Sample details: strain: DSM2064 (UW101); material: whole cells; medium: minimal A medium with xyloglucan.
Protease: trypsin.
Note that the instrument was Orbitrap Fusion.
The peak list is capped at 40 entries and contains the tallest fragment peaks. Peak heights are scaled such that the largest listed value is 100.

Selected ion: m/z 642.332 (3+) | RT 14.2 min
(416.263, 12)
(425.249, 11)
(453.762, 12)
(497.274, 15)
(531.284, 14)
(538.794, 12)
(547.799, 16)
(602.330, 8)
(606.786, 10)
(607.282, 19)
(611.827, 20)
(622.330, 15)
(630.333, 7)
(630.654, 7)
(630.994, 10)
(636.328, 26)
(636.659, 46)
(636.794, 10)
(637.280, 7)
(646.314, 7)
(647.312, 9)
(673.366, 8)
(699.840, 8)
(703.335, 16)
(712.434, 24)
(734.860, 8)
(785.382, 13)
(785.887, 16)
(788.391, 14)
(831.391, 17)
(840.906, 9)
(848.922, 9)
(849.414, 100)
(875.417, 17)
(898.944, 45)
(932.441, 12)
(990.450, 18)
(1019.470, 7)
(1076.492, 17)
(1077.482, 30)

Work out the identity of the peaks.
416.263 → y3 +QIR
531.284 → y4 +D
646.314 → y5 +N(deam)
703.335 → y6 +G
831.391 → y8 +GA
932.441 → y9 +T
1019.470 → y10 +S
1076.492 → y11 +G
607.282 → y12++ +H
734.860 → y15++ +AIA
785.382 → y16++ +T
849.414 → y18++ +GA
898.944 → y19++ +V
712.434 → b8
425.249 → b9++ +H
453.762 → b10++ +G
497.274 → b11++ +S
547.799 → b12++ +T
611.827 → b14++ +GA
840.906 → y18-NH3++
538.794 → b12-H2O++
636.328 → p-H2O+++
636.659 → p-NH3+++
785.887 → y16++ M+1

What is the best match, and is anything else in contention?
KVGATAIAHGSTGAGN(deam)DQIR
Estimated probability: 98%

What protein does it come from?
argininosuccinate synthase (NU08_2006, A0A444W0F2, Flavobacterium anhuiense), residues 108 to 127; the same sequence is also encoded elsewhere (other genes: 1).

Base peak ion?
The ion at m/z 849.414 is y18++, corresponding to the last 18 residues (GATAIAHGSTGAGNDQIR), charge 2+.